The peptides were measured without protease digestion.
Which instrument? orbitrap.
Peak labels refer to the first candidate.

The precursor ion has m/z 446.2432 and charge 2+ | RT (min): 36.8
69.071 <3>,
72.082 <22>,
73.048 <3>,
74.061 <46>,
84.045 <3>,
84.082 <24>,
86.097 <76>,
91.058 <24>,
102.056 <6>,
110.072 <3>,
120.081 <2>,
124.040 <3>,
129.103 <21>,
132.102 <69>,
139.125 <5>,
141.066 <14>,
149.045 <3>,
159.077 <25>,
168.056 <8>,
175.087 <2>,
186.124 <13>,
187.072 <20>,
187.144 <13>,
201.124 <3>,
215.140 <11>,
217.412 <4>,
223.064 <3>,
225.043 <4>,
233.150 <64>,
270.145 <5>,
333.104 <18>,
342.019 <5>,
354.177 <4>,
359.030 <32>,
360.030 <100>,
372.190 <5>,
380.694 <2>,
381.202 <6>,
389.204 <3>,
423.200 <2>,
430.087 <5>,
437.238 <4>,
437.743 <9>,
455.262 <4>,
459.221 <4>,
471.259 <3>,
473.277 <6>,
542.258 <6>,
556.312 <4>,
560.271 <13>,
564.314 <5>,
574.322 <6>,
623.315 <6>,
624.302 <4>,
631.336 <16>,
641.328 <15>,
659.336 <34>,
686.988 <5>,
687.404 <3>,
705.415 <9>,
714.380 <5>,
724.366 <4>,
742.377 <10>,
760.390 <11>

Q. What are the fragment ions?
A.
132.102,y(1)
233.150,y(2)
705.415,y(7)
187.072,b(2)
372.190,b(4)
459.221,b(5)
560.271,b(6)
659.336,b(7)
760.390,b(8)
380.694,b(8)++
215.140,y(2)-H2O
687.404,y(7)-H2O
354.177,b(4)-H2O
542.258,b(6)-H2O
641.328,b(7)-H2O
742.377,b(8)-H2O
159.077,a(2)
437.238,precursor-H2O++
186.124,internal GK
201.124,internal TV
389.204,internal STVT
72.082,immonium V
74.061,immonium T
84.045,immonium E-H2O
84.082,immonium K-NH3
86.097,immonium L/I
102.056,immonium E

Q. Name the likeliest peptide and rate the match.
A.
* GEGKSTVTI (confidence 0.99)

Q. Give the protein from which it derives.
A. Monofunctional C1-tetrahydrofolate synthase, mitochondrial (MTHFD1L, Q6UB35), residues 426 to 434.

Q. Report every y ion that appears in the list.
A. y1, y2 and y7.

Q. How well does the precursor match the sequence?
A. theoretical_mz=446.2427; error=+1.0 ppm.

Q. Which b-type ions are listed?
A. b2, b4, b5, b6, b7 and b8.